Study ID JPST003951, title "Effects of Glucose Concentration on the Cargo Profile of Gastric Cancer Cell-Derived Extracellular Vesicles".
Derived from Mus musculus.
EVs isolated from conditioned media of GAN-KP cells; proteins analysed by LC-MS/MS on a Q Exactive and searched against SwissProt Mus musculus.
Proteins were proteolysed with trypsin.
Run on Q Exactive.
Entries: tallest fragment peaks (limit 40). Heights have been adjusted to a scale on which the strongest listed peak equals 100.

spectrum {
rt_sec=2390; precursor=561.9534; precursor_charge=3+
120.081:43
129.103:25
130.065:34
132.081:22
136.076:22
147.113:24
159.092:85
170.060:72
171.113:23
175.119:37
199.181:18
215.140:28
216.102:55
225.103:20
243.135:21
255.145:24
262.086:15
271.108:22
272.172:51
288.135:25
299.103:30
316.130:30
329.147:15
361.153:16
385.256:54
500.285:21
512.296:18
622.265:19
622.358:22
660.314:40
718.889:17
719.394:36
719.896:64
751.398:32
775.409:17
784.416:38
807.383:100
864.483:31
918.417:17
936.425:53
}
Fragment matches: y1 +K = 147.11 | y5 = 622.36 | y6 +E = 751.40 | y7 +L = 864.48 | b3 +VNM[Oxidation] = 361.15 | b5 +FN = 622.27 | y1-H2O = 129.10 | immonium F = 120.08 | immonium Y = 136.08
Leading candidate: VNM[Oxidation]FNPTLEAQYIK
Est. probability: 90%
Monoisotopic mass: 1682.8338 Da
Mass error: +2.7 ppm
Intensity explained: 17%
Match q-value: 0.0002
From protein: Lactadherin (Mfge8, P21956)
Species: Mus musculus
Neutral mass: 1682.838 Da